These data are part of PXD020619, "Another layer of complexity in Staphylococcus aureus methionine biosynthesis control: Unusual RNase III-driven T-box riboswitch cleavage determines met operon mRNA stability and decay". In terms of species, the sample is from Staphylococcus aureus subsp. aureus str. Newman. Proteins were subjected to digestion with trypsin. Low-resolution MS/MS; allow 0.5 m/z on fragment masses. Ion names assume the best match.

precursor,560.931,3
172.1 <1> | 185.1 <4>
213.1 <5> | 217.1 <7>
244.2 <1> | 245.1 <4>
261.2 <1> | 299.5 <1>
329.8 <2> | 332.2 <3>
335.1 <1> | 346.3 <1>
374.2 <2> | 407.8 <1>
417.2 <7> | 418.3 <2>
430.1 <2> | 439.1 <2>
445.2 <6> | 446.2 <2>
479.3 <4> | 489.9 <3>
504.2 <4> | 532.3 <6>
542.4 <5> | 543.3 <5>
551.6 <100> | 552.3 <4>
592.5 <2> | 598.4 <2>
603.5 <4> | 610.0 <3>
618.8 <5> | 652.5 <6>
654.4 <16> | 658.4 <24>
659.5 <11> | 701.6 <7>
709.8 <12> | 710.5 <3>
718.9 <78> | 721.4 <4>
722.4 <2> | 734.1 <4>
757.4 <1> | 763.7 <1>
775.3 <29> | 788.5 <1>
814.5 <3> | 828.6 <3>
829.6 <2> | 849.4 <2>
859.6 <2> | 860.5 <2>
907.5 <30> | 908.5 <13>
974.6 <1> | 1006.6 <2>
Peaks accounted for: y7 = 814.5; y10 2+ +QFF = 618.8; y11 2+ +A = 654.4; y12 2+ +E = 718.9; y13 2+ +L = 775.3; b2 +ML = 245.1; b3 +E = 374.2; b4 +A = 445.2; b9 2+ = 542.4; y4-H2O = 479.3; y12-H2O 2+ = 709.8; a2 = 217.1; a4 = 417.2; b4 M+1 = 446.2
Plausible peptides:
- MLEAQFFTDTGQHR (0.90)
Explained intensity: 39%; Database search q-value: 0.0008; Species: Staphylococcus aureus; Residues the ladder does not order: Q5-F7, T8-D9, T10-R14